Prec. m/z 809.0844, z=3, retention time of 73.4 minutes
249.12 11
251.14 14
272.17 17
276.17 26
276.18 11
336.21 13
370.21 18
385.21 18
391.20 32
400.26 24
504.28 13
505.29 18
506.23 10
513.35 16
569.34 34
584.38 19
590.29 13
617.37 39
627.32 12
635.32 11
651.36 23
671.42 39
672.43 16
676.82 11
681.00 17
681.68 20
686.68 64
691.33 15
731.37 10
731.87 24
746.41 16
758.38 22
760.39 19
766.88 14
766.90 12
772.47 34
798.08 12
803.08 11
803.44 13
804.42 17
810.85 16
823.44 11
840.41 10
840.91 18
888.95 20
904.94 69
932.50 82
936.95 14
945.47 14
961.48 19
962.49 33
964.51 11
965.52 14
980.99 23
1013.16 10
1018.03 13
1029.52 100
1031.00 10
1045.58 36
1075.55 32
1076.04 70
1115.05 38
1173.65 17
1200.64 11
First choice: FKDLIEFAC[+57.0215]QQLC[+71.0371]SSAIKPR - medium
Annotation: 272.17 = y2+, 276.17 = b2+, 336.21 = y6++, 370.21 = int. QQL, 391.20 = b3+, 400.26 = y3+, 504.28 = b4+, 513.35 = y4+, 584.38 = y5+, 617.37 = b5+, 651.36 = y11++, 671.42 = y6+, 731.37 = y12++, 746.41 = b6+, 758.38 = y13-NH3++, 766.88 = y13++, 803.08 = p-H2O+++, 840.41 = y14++, 840.91 = y14++ isotope, 904.94 = y15++, 932.50 = y8+, 961.48 = y16++, 964.51 = b8+, 965.52 = b8+ isotope, 1018.03 = y17++, 1045.58 = y9+, 1075.55 = y18++, 1076.04 = y18++ isotope, 1173.65 = y10+

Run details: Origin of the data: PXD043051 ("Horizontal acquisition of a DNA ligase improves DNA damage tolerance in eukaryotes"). The biological source of the sample is Adineta vaga. The sample: material: whole animal soluble protein extract. The proteins were cleaved with trypsin. Acquisition was done on timsTOF Pro.